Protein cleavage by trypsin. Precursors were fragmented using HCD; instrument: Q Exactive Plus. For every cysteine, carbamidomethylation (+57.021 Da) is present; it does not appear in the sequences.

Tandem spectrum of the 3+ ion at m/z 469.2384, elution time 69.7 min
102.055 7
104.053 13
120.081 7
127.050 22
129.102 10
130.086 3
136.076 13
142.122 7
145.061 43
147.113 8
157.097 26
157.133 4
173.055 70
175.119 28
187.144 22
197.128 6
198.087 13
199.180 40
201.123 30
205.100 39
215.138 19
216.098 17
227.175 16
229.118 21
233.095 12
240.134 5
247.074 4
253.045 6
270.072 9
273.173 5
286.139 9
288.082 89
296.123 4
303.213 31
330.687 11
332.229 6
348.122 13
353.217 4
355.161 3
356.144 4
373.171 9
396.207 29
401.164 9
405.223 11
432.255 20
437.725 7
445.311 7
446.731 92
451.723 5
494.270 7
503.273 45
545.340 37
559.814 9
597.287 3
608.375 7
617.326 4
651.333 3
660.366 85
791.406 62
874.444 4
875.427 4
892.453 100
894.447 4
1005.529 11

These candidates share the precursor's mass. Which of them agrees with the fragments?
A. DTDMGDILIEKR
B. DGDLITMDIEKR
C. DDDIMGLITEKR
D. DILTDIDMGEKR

It's B: DGDLITMDIEKR.

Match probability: 99%
What each peak is: y1 at 175.119, y2 at 303.213, y3 at 432.255, y4 at 545.340, y4^2+ at 273.173, y5 at 660.366, y5^2+ at 330.687, y6 at 791.406, y6^2+ at 396.207, y7 at 892.453, y7^2+ at 446.731, y8 at 1005.529, y8^2+ at 503.273, y9^2+ at 559.814, y10^2+ at 617.326, b2 at 173.055, b3 at 288.082, b4 at 401.164, y7-H2O at 874.444, y7-NH3 at 875.427, y7-H2O^2+ at 437.725, y8-H2O^2+ at 494.270, b3-H2O at 270.072, b6-H2O at 597.287, a2 at 145.061, a4 at 373.171, internal IT-CO at 187.144, internal IT-H2O at 197.128, internal LI-CO at 199.180, internal DL-CO at 201.123, internal TM-CO at 205.100, internal IT at 215.138, internal LI at 227.175, internal DL at 229.118, internal TM at 233.095, internal MD at 247.074, internal GDL at 286.139, internal TMD at 348.122, imm. E at 102.055, imm. M at 104.053